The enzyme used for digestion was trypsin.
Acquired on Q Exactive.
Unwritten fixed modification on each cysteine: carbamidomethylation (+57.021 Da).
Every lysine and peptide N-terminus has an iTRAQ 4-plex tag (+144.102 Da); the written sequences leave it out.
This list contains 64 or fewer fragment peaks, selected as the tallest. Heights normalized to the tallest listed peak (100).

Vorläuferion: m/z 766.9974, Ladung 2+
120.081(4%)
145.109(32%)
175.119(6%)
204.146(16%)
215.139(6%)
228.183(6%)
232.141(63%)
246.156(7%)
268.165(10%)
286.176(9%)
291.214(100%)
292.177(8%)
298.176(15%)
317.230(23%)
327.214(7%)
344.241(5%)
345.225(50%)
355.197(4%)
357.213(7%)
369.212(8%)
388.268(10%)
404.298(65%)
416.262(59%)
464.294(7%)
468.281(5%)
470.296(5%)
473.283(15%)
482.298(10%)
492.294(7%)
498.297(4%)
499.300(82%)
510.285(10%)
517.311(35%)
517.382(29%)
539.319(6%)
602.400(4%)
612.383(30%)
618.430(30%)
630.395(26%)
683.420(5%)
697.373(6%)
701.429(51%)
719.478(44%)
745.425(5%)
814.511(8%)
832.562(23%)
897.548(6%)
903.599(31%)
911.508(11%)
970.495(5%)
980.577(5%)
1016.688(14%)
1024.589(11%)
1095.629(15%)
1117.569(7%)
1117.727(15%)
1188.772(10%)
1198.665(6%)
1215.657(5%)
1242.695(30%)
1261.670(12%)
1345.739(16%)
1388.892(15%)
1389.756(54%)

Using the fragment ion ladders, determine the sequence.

Precursor: m/z 766.9974; charge: 2+; neutral mass: 1531.980 Da.

Starting from water plus a proton (19.018), the y series reads from the C-terminus:
y1 291.214: +272.196 = K(+144.10)
y2 404.298: +113.084 = L/I
y3 517.382: +113.084 = L/I
y4 618.430: +101.048 = T
y5 719.478: +101.048 = T
y6 832.562: +113.084 = L/I
y7 903.599: +71.037 = A
y8 1016.688: +113.089 = L/I
y9 1117.727: +101.039 = T
y10 1188.772: +71.045 = A
From the last y ion to the whole peptide (MH+): 344.22 = a gap consistent with L/I + S, or T + V, after taking off the terminal +144.10

b series, read from the N-terminus, starting from a proton (1.007):
b1 232.141: +231.134 = S with the terminal +144.10
b2 345.225: +113.084 = L/I
b3 416.262: +71.037 = A
b4 517.311: +101.049 = T
b5 630.395: +113.084 = L/I
b6 701.429: +71.034 = A
b7 814.511: +113.082 = L/I

Sequence matched: SIATLAITTLLK (theoretical mass 1531.979 Da). Caveat: nothing in these steps tells L from I.

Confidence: near certain
Ion assignments: 291.214: y1; 499.300: b4-H2O; 404.298: y2; 232.141: b1; 416.262: b3; 701.429: b6; 345.225: b2; 719.478: y5; 517.311: b4; 145.109: cleaved tag; 903.599: y7; 612.383: b5-H2O; 618.430: y4; 517.382: y3; 630.395: b5; 317.230: a2; 832.562: y6; 204.146: a1; 1117.727: y9; 1016.688: y8; 388.268: a3; 1188.772: y10; 268.165: internal IAT-H2O; 286.176: internal IAT; 814.511: b7; 357.213: internal ATLA; 327.214: b2-H2O; 215.139: internal TL; 897.548: b8-H2O; 683.420: b6-H2O; 602.400: a5